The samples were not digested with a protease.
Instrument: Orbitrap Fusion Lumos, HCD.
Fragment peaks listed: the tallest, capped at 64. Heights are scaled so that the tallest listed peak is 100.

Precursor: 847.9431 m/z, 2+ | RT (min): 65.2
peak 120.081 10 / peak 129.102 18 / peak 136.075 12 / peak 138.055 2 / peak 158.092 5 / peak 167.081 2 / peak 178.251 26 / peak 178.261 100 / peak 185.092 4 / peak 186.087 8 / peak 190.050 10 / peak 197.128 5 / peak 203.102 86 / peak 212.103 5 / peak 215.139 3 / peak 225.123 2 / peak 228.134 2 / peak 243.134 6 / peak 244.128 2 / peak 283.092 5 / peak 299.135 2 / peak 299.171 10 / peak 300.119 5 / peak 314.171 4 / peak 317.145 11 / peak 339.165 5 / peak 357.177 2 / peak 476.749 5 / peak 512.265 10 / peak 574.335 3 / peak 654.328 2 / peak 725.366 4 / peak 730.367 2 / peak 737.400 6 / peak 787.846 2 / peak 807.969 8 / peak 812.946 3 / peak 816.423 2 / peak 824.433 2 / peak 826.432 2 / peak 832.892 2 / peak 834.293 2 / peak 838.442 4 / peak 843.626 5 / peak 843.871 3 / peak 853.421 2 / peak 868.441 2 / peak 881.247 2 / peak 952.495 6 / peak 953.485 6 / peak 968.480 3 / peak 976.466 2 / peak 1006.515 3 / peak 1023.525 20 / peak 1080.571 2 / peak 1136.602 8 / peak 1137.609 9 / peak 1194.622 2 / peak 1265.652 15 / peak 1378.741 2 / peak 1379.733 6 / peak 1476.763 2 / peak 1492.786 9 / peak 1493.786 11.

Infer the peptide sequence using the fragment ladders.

The precursor at m/z 847.9431 with charge 2+ has a neutral mass of 1693.872 Da.

Here is the b series, read from the N-terminus and starting from a proton (1.007):
b2 186.087: +185.080 = a gap that could be A + N, or G + Q
b3 299.171: +113.084 = L/I
b5 574.335: +275.164 = a gap that could be F + K
b6 737.400: +163.065 = Y
b7 824.433: +87.033 = S
b8 952.495: +128.062 = Q
b9 1023.525: +71.030 = A
b10 1136.602: +113.077 = L/I
b11 1265.652: +129.050 = E
b12 1378.741: +113.089 = L/I
b13 1492.786: +114.045 = N
MH+ - H2O - last b ion: 184.08 = a gap that could be P + S

Partial sequence: [gap 185.080]L[gap 275.164]YSQALELN[gap 184.08]. L is written for L/I.

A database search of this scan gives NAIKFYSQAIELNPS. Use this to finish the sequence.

NA accounts for the 185.080 gap (calc. 185.080).
KF accounts for the 275.164 gap (calc. 275.163).
PS accounts for the 184.08 gap (calc. 184.085).
Its calculated mass is 1693.868 Da, and the precursor gives 1693.872.

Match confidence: 99%
Labelled peaks: 203.10 y2 | 317.15 y3 | 186.09 b2 | 299.17 b3 | 574.34 b5 | 737.40 b6 | 824.43 b7 | 952.50 b8 | 476.75 b8 2+ | 1023.53 b9 | 512.27 b9 2+ | 1136.60 b10 | 1265.65 b11 | 1378.74 b12 | 1492.79 b13 | 185.09 y2-H2O | 299.14 y3-H2O | 300.12 y3-NH3 | 1006.52 b9-NH3 | 158.09 a2 | 212.10 internal-NP | 215.14 internal-IE-CO | 225.12 internal-IE-H2O | 228.13 internal-LN | 243.13 internal-IE | 314.17 internal-AIE | 339.17 internal-ELN-H2O | 357.18 internal-ELN | 120.08 imm F | 136.08 imm Y | 1137.61 b10 iso1 | 1493.79 b13 iso1